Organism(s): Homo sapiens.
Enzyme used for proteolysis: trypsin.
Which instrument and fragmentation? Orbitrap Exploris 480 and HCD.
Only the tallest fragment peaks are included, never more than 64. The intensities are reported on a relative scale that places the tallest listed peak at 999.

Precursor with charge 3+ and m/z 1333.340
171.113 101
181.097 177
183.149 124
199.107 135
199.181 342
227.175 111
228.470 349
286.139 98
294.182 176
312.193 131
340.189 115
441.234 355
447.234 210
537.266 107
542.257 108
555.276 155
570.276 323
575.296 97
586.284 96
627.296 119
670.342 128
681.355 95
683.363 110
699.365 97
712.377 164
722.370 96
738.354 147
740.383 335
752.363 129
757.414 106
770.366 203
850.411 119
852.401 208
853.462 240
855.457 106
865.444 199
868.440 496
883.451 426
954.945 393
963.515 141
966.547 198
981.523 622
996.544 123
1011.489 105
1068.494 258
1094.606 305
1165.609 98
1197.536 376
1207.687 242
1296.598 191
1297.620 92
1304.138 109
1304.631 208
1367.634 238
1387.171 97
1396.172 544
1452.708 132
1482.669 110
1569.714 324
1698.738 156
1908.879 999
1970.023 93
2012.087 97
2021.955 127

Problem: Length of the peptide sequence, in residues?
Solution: Its length is 36 residues.

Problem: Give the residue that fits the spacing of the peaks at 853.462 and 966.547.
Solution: It works out to 113.085, which fits leucine or isoleucine (L/I) (residue mass 113.084).

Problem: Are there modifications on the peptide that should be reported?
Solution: The answer is no.

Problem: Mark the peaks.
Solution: 1908.879 -> y16; 1396.172 -> y25^2+; 954.945 -> y16^2+; 1197.536 -> y9; 441.234 -> int. PTLE; 199.181 -> a2; 1569.714 -> y13; 570.276 -> int. PTLEE; 1094.606 -> b10; 1068.494 -> y8; 1207.687 -> b11; 853.462 -> b8; 1367.634 -> y11; 447.234 -> y3; 1304.631 -> y23^2+ iso1; 852.401 -> y6; 966.547 -> b9; 1296.598 -> y10; 181.097 -> int. PT-H2O; 294.182 -> int. IPT-H2O; 1698.738 -> y14; 555.276 -> int. PSPTAT; 738.354 -> y5; 199.107 -> int. PT; 1452.708 -> y26^2+; 312.193 -> int. IPT; 2021.955 -> y17; 627.296 -> int. PTLEEG; 340.189 -> int. PLE; 227.175 -> b2; 1482.669 -> y12; 1304.138 -> y23^2+; 1011.489 -> y17^2+; 171.113 -> int. GL; 286.139 -> int. SPT; 575.296 -> y4; 1387.171 -> y25-H2O^2+; 586.284 -> int. PTATSQ

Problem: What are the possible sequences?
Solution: IIPTLEEGLQLPSPTATSQLPLESDAVECLNYQHYK
Conf.: firm
Other contenders: none found

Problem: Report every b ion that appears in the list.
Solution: b2, b8, b9, b10 and b11.

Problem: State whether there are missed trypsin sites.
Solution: None were missed.

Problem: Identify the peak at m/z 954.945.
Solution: m/z 954.945 is y16^2+: the last 16 residues (PLESDAVECLNYQHYK), charge 2+.